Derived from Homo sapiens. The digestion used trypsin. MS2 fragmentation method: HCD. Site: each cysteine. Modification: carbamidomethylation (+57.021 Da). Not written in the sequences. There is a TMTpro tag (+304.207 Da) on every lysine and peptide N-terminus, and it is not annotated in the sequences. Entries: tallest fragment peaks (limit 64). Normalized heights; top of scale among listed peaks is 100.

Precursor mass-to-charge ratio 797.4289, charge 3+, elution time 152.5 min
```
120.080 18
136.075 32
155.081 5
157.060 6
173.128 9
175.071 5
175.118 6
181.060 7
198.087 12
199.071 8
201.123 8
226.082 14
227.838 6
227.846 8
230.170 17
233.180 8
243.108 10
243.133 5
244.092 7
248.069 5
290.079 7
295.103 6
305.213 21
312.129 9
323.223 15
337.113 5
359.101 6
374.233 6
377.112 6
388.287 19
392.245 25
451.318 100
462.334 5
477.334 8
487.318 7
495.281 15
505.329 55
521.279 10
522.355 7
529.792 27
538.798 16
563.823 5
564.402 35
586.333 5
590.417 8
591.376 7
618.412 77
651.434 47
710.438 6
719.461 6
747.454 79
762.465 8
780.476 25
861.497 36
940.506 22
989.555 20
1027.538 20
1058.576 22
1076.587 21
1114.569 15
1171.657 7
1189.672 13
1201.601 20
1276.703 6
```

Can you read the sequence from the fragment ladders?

Precursor m/z 797.4289, charge 3+, neutral mass 2389.265 Da.

The y series goes from the C-terminus, and its starting value is water plus a proton (19.018):
y1 451.318: +432.300 = K(+304.21)
y2 564.402: +113.084 = L/I
y3 651.434: +87.032 = S
y4 780.476: +129.042 = E
y5 940.506: +160.030 = C(+57.02)
y6 1027.538: +87.032 = S
y7 1114.569: +87.031 = S
y8 1201.601: +87.032 = S
From the last y ion up to MH+: 1188.67 = unidentified residues

The b ions, taken from the N-terminus, build up from a proton (1.007):
b1 392.245: +391.238 = S with the terminal +304.21
b2 505.329: +113.084 = L/I
b3 618.412: +113.083 = L/I
b4 747.454: +129.042 = E
b5 861.497: +114.043 = N
b6 989.555: +128.058 = Q
b7 1076.587: +87.032 = S
b8 1189.672: +113.085 = L/I
b9 1276.703: +87.031 = S

So the match is SLLENQSLSSSCESLK, and its mass works out to 2389.266 Da. Note that the steps do not separate L from I.

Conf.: 0.99
Matched peaks: y1 451.318; y2 564.402; y3 651.434; y4 780.476; y5 940.506; y6 1027.538; y7 1114.569; y8 1201.601; b1 392.245; b2 505.329; b3 618.412; b4 747.454; b5 861.497; b6 989.555; b7 1076.587; b8 1189.672; b9 1276.703; y4-18 762.465; b2-18 487.318; b7-18 1058.576; b8-18 1171.657; a2 477.334; a3 590.417; a4 719.461; int SS-18 157.060; int SL-28 173.128; int SS 175.071; int SL 201.123; int EN-18 226.082; int NQ 243.108; int LE 243.133; int EN 244.092; int SC 248.069; int CE 290.079; int SCE-18 359.101; int SCE 377.112; cleaved tag 305.213